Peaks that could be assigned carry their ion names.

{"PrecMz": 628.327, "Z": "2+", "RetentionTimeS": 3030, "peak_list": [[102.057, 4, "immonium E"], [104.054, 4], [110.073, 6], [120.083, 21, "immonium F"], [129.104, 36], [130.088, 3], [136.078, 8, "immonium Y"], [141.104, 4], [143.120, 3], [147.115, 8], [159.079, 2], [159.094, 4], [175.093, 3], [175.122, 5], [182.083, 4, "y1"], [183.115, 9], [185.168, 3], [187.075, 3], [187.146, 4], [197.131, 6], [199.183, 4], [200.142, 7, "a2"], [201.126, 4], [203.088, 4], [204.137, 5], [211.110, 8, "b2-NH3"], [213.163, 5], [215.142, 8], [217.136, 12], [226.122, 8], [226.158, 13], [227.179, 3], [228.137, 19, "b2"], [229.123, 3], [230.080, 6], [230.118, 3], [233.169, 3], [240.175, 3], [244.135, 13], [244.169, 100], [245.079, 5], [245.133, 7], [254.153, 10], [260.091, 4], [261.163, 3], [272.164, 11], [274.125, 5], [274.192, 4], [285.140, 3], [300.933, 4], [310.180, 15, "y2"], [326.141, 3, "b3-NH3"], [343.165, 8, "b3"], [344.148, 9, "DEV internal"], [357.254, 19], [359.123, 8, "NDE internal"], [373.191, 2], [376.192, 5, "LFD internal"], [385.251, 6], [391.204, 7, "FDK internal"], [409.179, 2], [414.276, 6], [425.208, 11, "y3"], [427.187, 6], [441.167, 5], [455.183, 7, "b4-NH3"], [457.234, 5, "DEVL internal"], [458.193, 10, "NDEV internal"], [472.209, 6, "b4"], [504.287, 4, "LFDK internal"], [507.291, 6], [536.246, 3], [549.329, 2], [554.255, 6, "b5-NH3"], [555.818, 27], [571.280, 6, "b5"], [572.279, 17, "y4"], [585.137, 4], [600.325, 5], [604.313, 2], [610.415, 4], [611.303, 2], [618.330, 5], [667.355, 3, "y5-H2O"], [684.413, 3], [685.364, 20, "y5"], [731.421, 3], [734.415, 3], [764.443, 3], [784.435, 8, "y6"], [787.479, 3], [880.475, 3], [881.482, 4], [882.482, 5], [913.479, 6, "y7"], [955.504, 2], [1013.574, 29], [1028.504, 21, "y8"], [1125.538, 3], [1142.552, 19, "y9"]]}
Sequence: INDEVLFDKY
Confidence in the match: 90%
Mods: none; Formula: C58H86N12O19; Theoretical neutral mass: 1254.6132 Da; Backbone bonds with an ion: 9 of 9; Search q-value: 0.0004; Source protein: Co-chaperonin GroES (groES, A0A9Q3SU41); Taxon: Leuconostoc gasicomitatum; Precursor neutral mass: 1254.639 Da; Peptide ends: one end was not made by the enzyme; Residues the ladder does not order: none

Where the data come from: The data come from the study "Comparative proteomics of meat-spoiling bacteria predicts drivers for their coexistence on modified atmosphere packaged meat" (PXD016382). Sample details: material: bacterial cells; medium: meat simulation medium; time: exponential growth phase. Cleaved with trypsin. Spectra from Q Exactive HF-X, fragmentation method HCD.